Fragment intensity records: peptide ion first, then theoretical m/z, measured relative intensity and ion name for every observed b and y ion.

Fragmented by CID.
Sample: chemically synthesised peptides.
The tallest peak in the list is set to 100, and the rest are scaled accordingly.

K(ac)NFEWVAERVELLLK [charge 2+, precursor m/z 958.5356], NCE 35
```text
285.1557 : 9% "b(2)"
373.2809 : 17% "y(3)"
432.2242 : 19% "b(3)"
486.3650 : 36% "y(4)"
500.3135 : 3% "y(8)²⁺"
535.8320 : 2% "y(9)²⁺"
561.2667 : 21% "b(4)"
585.3663 : 10% "y(10)²⁺"
601.8013 : 17% "b(9)²⁺"
615.4076 : 18% "y(5)"
651.3355 : 11% "b(10)²⁺"
678.4059 : 6% "y(11)²⁺"
714.4760 : 11% "y(6)"
715.8568 : 48% "b(11)²⁺"
742.9272 : 11% "y(12)²⁺"
747.3461 : 16% "b(5)"
772.3988 : 71% "b(12)²⁺"
816.4614 : 24% "y(13)²⁺"
828.9409 : 68% "b(13)²⁺"
846.4145 : 19% "b(6)"
870.5771 : 51% "y(7)"
873.4828 : 7% "y(14)²⁺"
885.4828 : 23% "b(14)²⁺"
917.4516 : 13% "b(7)"
999.6197 : 28% "y(8)"
1046.4941 : 10% "b(8)"
1070.6569 : 70% "y(9)"
1169.7252 : 47% "y(10)"
1202.5953 : 21% "b(9)"
1301.6637 : 26% "b(10)"
1355.8046 : 61% "y(11)"
1430.7063 : 100% "b(11)"
1484.8472 : 16% "y(12)"
1543.7904 : 58% "b(12)"
1631.9155 : 10% "y(13)"
1656.8744 : 94% "b(13)"
1769.9585 : 45% "b(14)"
```

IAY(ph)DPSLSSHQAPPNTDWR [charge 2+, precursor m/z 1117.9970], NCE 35
```text
361.1983 : 16% "y(2)"
476.2252 : 1% "y(3)"
543.1851 : 7% "b(4)"
691.3158 : 2% "y(5)"
698.3237 : 1% "y(12)²⁺"
727.2698 : 1% "b(6)"
754.8657 : 2% "y(13)²⁺"
788.3686 : 7% "y(6)"
829.8641 : 2% "b(15)²⁺"
840.3539 : 4% "b(7)"
846.9081 : 65% "y(15)²⁺"
885.4213 : 100% "y(7)"
904.4215 : 4% "y(16)²⁺"
927.3859 : 3% "b(8)"
956.4584 : 17% "y(8)"
1014.4180 : 3% "b(9)"
1025.9364 : 4% "y(17)²⁺"
1061.4550 : 4% "y(18)²⁺"
1084.5171 : 6% "y(9)"
1151.4769 : 4% "b(10)"
1221.5759 : 6% "y(10)"
1279.5354 : 18% "b(11)"
1308.6080 : 6% "y(11)"
1350.5726 : 72% "b(12)"
1395.6400 : 15% "y(12)"
1447.6254 : 3% "b(13)"
1508.7241 : 3% "y(13)"
1658.7211 : 2% "b(15)"
1692.8088 : 11% "y(15)"
1759.7687 : 1% "b(16)"
1874.7957 : 22% "b(17)"
```

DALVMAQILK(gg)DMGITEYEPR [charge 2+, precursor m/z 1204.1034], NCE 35
```text
399.2238 : 6% "b(4)"
401.2143 : 10% "y(3)"
530.2643 : 7% "b(5)"
564.2776 : 28% "y(4)"
601.3014 : 13% "b(6)"
693.3203 : 23% "y(5)"
722.3704 : 1% "b(12)²⁺"
726.8430 : 1% "y(11)²⁺"
729.3600 : 13% "b(7)"
783.3851 : 2% "y(12)²⁺"
794.3679 : 100% "y(6)"
807.4231 : 1% "b(14)²⁺"
839.9271 : 3% "y(13)²⁺"
842.4440 : 42% "b(8)"
903.9564 : 2% "y(14)²⁺"
907.4520 : 21% "y(7)"
939.4749 : 10% "y(15)²⁺"
955.5281 : 26% "b(9)"
964.4734 : 82% "y(8)"
1003.9999 : 1% "b(17)²⁺"
1004.9952 : 16% "y(16)²⁺"
1054.5294 : 4% "y(17)²⁺"
1068.5212 : 3% "b(18)²⁺"
1095.5139 : 61% "y(9)"
1111.0714 : 3% "y(18)²⁺"
1146.5900 : 3% "y(19)²⁺"
1210.5409 : 28% "y(10)"
1312.6930 : 18% "b(11)"
1443.7334 : 13% "b(12)"
1452.6787 : 65% "y(11)"
1500.7549 : 7% "b(13)"
1565.7628 : 57% "y(12)"
1613.8390 : 27% "b(14)"
1678.8469 : 23% "y(13)"
1714.8866 : 5% "b(15)"
1806.9055 : 12% "y(14)"
1843.9292 : 12% "b(16)"
1877.9426 : 10% "y(15)"
```

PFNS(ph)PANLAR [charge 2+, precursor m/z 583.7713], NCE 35
```text
175.1190 : 6% "y(1)"
245.1284 : 9% "b(2)"
246.1561 : 6% "y(2)"
321.1901 : 1% "y(6)²⁺"
359.2401 : 16% "y(3)"
473.2831 : 8% "y(4)"
526.1697 : 40% "b(4)"
535.2449 : 100% "y(9)²⁺"
544.3202 : 13% "y(5)"
623.2225 : 2% "b(5)"
641.3729 : 77% "y(6)"
694.2596 : 3% "b(6)"
808.3026 : 8% "b(7)"
921.3866 : 3% "b(8)"
922.4142 : 12% "y(8)"
992.4237 : 3% "b(9)"
1069.4827 : 1% "y(9)"
```

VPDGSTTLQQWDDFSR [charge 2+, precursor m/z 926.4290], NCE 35
```text
262.1510 : 1% "y(2)"
312.1554 : 5% "b(3)"
369.1768 : 4% "b(4)"
409.2194 : 44% "y(3)"
456.2089 : 5% "b(5)"
524.2463 : 62% "y(4)"
541.2385 : 9% "y(8)²⁺"
557.2566 : 5% "b(6)"
597.7805 : 3% "y(9)²⁺"
639.2733 : 51% "y(5)"
658.3043 : 4% "b(7)"
698.8282 : 1% "y(11)²⁺"
742.3442 : 1% "y(12)²⁺"
771.3883 : 25% "b(8)"
825.3526 : 90% "y(6)"
828.3685 : 5% "y(14)²⁺"
876.8948 : 70% "y(15)²⁺"
899.4469 : 35% "b(9)"
953.4112 : 78% "y(7)"
1027.5055 : 18% "b(10)"
1081.4697 : 100% "y(8)"
1194.5538 : 69% "y(9)"
1213.5848 : 10% "b(11)"
1295.6014 : 53% "y(10)"
1328.6117 : 25% "b(12)"
1396.6492 : 30% "y(11)"
1443.6387 : 18% "b(13)"
1483.6812 : 9% "y(12)"
1540.7026 : 21% "y(13)"
1590.7070 : 3% "b(14)"
1655.7296 : 16% "y(14)"
1677.7391 : 3% "b(15)"
1752.7823 : 1% "y(15)"
```

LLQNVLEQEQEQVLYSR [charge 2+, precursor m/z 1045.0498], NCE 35
```text
355.2340 : 3% "b(3)"
425.2143 : 68% "y(3)"
469.2769 : 6% "b(4)"
538.2984 : 100% "y(4)"
568.3453 : 23% "b(5)"
637.3668 : 49% "y(5)"
640.3175 : 3% "y(10)²⁺"
681.4294 : 17% "b(6)"
704.8388 : 3% "y(11)²⁺"
761.3808 : 3% "y(12)²⁺"
765.4254 : 58% "y(6)"
810.4720 : 23% "b(7)"
810.9150 : 12% "y(13)²⁺"
867.9365 : 4% "y(14)²⁺"
894.4680 : 48% "y(7)"
931.9658 : 20% "y(15)²⁺"
938.5306 : 23% "b(8)"
988.5078 : 7% "y(16)²⁺"
1022.5266 : 57% "y(8)"
1067.5731 : 19% "b(9)"
1151.5691 : 61% "y(9)"
1195.6317 : 17% "b(10)"
1279.6277 : 74% "y(10)"
1324.6743 : 28% "b(11)"
1408.6703 : 78% "y(11)"
1452.7329 : 22% "b(12)"
1521.7544 : 71% "y(12)"
1551.8013 : 51% "b(13)"
1620.8228 : 10% "y(13)"
1664.8854 : 41% "b(14)"
1734.8657 : 10% "y(14)"
1827.9487 : 28% "b(15)"
1914.9807 : 10% "b(16)"
```

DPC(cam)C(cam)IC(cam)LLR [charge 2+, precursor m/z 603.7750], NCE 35
```text
175.1190 : 6% "y(1)"
213.0870 : 3% "b(2)"
288.2030 : 17% "y(2)"
337.7045 : 2% "y(5)²⁺"
373.1176 : 19% "b(3)"
401.2871 : 19% "y(3)"
497.7352 : 100% "y(7)²⁺"
533.1483 : 16% "b(4)"
546.2615 : 43% "y(8)²⁺"
561.3177 : 86% "y(4)"
646.2324 : 21% "b(5)"
674.4018 : 43% "y(5)"
806.2630 : 11% "b(6)"
834.4324 : 48% "y(6)"
919.3470 : 15% "b(7)"
994.4631 : 24% "y(7)"
1032.4312 : 23% "b(8)"
```

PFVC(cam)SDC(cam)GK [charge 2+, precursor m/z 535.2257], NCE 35
```text
204.1343 : 1% "y(2)"
245.1284 : 40% "b(2)"
344.1969 : 15% "b(3)"
364.1649 : 30% "y(3)"
413.1651 : 4% "y(7)²⁺"
479.1919 : 6% "y(4)"
486.6993 : 5% "y(8)²⁺"
504.2275 : 9% "b(4)"
566.2239 : 19% "y(5)"
591.2595 : 1% "b(5)"
706.2865 : 26% "b(6)"
726.2545 : 64% "y(6)"
825.3229 : 100% "y(7)"
866.3171 : 2% "b(7)"
923.3386 : 2% "b(8)"
972.3914 : 19% "y(8)"
```

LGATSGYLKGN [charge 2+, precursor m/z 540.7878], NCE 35
```text
171.1128 : 14% "b(2)"
190.0822 : 10% "y(2)"
242.1499 : 22% "b(3)"
297.6659 : 12% "y(5)²⁺"
318.1772 : 31% "y(3)"
343.1976 : 26% "b(4)"
369.6927 : 6% "y(7)²⁺"
420.2165 : 10% "y(8)²⁺"
430.2296 : 19% "b(5)"
431.2613 : 42% "y(4)"
446.2504 : 10% "b(9)²⁺"
455.7351 : 92% "y(9)²⁺"
474.7611 : 86% "b(10)²⁺"
484.2458 : 29% "y(10)²⁺"
487.2511 : 31% "b(6)"
594.3246 : 26% "y(5)"
650.3144 : 19% "b(7)"
651.3461 : 89% "y(6)"
738.3781 : 100% "y(7)"
763.3985 : 24% "b(8)"
839.4258 : 50% "y(8)"
891.4935 : 32% "b(9)"
910.4629 : 17% "y(9)"
948.5149 : 44% "b(10)"
967.4843 : 22% "y(10)"
```